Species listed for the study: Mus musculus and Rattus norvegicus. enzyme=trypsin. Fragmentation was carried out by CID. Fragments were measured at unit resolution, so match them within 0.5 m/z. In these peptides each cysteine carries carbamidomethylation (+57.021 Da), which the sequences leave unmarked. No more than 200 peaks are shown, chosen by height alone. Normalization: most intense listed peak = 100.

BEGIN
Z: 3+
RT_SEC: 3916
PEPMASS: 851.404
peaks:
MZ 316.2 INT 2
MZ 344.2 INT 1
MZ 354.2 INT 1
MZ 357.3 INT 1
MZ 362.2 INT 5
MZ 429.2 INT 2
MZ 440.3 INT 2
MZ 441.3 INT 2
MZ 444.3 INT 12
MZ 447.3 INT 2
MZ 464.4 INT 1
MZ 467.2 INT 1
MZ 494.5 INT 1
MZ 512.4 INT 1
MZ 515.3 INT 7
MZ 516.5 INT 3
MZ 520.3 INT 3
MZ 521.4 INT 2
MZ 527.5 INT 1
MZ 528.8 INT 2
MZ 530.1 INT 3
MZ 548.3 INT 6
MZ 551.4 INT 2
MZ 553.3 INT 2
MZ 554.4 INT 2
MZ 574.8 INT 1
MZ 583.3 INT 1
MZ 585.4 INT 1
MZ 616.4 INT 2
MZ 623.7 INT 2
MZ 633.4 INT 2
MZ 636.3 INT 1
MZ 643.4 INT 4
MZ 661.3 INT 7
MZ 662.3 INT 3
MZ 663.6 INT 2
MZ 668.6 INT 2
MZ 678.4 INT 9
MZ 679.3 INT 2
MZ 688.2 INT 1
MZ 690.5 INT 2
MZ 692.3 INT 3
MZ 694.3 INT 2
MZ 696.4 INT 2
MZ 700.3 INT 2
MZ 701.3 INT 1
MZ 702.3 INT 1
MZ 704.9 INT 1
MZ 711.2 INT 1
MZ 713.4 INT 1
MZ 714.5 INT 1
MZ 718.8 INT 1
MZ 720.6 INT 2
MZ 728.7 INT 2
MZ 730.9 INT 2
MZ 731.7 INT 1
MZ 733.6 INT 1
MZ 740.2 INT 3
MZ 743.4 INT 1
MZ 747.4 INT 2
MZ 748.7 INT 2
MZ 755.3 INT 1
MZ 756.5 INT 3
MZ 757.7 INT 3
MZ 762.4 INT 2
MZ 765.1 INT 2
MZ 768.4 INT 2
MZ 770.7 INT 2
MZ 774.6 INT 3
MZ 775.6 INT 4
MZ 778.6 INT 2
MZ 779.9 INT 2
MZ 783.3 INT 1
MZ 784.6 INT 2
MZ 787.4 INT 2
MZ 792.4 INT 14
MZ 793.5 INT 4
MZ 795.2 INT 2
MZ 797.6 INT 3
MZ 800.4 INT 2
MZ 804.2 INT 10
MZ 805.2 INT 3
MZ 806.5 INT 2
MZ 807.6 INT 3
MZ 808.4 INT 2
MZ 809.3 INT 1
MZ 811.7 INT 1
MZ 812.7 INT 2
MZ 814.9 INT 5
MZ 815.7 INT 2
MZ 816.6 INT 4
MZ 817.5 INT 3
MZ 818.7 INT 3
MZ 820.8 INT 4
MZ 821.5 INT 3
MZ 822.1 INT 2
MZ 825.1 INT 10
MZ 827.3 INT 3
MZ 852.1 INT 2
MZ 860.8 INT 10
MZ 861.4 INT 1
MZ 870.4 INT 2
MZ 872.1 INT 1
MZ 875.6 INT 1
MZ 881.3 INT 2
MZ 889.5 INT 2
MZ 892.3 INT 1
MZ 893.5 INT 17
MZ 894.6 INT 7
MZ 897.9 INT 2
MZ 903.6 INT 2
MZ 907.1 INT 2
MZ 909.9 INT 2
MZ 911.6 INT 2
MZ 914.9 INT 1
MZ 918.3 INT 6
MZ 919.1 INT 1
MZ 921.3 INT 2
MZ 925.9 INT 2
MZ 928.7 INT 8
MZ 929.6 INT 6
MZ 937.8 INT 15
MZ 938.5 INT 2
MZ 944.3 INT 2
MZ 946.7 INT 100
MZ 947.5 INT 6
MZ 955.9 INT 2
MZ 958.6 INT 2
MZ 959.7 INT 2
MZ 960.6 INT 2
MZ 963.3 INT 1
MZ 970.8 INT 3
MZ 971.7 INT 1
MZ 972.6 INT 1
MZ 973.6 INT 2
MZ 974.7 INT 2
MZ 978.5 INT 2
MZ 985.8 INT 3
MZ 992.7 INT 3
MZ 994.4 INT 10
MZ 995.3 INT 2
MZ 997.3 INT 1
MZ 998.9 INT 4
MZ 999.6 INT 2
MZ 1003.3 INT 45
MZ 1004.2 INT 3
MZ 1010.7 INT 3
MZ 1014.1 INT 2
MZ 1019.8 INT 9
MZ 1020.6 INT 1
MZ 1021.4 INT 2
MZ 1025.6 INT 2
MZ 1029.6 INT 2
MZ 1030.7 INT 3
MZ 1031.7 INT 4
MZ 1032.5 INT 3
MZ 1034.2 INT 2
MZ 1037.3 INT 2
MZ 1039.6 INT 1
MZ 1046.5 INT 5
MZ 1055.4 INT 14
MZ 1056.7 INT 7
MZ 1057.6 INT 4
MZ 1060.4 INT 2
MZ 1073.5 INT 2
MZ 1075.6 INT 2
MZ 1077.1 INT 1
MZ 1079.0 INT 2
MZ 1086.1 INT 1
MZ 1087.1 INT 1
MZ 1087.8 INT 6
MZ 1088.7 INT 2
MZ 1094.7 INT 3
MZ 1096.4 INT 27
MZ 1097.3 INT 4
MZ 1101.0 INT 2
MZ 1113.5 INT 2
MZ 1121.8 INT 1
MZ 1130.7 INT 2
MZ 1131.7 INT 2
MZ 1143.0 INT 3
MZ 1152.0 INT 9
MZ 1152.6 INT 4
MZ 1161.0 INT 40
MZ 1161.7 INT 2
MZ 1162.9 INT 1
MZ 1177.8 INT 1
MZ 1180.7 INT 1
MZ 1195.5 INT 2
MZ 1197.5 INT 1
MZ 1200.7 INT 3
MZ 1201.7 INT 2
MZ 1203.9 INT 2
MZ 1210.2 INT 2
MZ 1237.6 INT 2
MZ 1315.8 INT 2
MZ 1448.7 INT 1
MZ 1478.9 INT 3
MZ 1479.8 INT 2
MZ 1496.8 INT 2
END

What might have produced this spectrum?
{"TMEWIGDIKYDGSYTNYAPSLK": "99%"}

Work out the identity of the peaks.
* 362.2 = b3
* 444.3 = y4
* 515.3 = y5
* 516.5 = y5 13C
* 548.3 = b4
* 661.3 = b5
* 662.3 = b5 13C
* 678.4 = y6
* 679.3 = y6 13C
* 792.4 = y7
* 793.5 = y7 13C
* 804.2 = y14 2+
* 860.8 = y15 2+
* 893.5 = y8
* 894.6 = y8 13C
* 937.8 = b16 2+ or y17-H2O 2+
* 946.7 = y17 2+
* 994.4 = y18-H2O 2+ or y18-NH3 2+
* 1003.3 = y18 2+
* 1019.8 = b17 2+
* 1055.4 = b18 2+
* 1096.4 = y19 2+
* 1152.0 = y20-NH3 2+ or y20-H2O 2+
* 1161.0 = y20 2+
* 1200.7 = y11
* 1201.7 = y11 13C

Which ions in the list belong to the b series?
b3, b4, b5, b17 and b18.